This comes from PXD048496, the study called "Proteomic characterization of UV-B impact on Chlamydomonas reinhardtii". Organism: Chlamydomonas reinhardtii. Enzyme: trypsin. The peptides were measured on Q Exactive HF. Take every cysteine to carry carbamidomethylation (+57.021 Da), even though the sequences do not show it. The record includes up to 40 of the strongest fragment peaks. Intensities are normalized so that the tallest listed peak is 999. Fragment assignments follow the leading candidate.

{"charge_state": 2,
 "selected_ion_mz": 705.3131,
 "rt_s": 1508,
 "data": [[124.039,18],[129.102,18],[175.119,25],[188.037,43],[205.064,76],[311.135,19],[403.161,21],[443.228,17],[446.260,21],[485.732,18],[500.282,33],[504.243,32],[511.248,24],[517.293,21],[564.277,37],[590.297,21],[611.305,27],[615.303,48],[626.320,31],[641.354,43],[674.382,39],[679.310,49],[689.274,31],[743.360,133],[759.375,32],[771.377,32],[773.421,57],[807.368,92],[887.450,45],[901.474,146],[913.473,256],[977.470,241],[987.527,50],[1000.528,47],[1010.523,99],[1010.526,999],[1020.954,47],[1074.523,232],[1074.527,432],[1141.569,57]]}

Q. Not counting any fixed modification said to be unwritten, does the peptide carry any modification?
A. Modified: yes (oxidation on M2 and oxidation on M9).

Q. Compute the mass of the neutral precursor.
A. 1408.612 Da [(m/z − 1.00728) × 2].

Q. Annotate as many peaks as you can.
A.
ion	m/z
y9-CH4SO	1010.526
y8-CH4SO	913.473
y8	977.470
y9	1074.523
y6	807.368
b2	205.064
y10-CH4SO	1141.569
y5	679.310
y4	564.277
y4-CH4SO	500.282
y1	175.119
internal PGIQD	511.248

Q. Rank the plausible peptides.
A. GM[Oxidation]MPGIQDM[Oxidation]LER
P(correct): 0.99

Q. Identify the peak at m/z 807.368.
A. The ion at m/z 807.368 is y6, corresponding to the last 6 residues (QDMLER), charge 1+.